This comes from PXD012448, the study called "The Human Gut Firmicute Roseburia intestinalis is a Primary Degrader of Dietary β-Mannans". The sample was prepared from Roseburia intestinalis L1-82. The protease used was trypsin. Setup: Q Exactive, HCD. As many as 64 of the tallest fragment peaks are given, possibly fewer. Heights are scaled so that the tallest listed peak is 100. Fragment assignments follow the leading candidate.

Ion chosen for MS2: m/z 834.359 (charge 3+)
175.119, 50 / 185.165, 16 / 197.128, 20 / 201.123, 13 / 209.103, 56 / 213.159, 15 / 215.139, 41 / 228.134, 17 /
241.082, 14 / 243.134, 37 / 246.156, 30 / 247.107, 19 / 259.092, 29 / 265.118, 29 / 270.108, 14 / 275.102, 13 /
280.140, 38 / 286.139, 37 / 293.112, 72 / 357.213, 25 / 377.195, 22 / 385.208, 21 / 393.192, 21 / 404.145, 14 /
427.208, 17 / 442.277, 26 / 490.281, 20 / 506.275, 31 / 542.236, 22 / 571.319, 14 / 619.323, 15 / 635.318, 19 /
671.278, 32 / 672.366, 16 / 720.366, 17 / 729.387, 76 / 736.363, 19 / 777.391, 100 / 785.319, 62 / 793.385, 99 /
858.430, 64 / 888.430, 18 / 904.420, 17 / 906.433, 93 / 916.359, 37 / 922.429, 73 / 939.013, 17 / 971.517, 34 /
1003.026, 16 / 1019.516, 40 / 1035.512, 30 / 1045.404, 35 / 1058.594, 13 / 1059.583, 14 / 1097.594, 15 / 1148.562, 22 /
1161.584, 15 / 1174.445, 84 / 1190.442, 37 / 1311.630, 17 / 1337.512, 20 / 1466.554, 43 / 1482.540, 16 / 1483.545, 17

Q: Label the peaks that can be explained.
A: {"y1": 175.12, "y2": 246.16, "y3": 393.19, "y4": 506.28, "y5": 635.32, "y6": 736.36, "y7": 793.39, "y8": 922.43, "y9": 1035.51, "b2": 209.10, "b3": 280.14, "b4": 427.21, "b5": 542.24, "b6": 671.28, "b7": 785.32, "b8": 916.36, "b9": 1045.40, "b10": 1174.45, "b11": 1337.51, "b12": 1466.55, "y4-64": 442.28, "y5-64": 571.32, "y6-64": 672.37, "y7-64": 729.39, "y8-64": 858.43, "y8-18": 904.42, "y9-64": 971.52, "EI-28 internal": 215.14, "EE-18 internal": 241.08, "EI internal": 243.13, "EE internal": 259.09, "EY-28 internal": 265.12, "EY-18 internal": 275.10, "EY internal": 293.11}

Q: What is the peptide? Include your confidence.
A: AHAFDENMEEYEIEGTELM(ox)AR (confidence 0.95)

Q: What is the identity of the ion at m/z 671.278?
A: The m/z 671.278 peak is b6, meaning the first 6 residues (AHAFDE), charge 1+.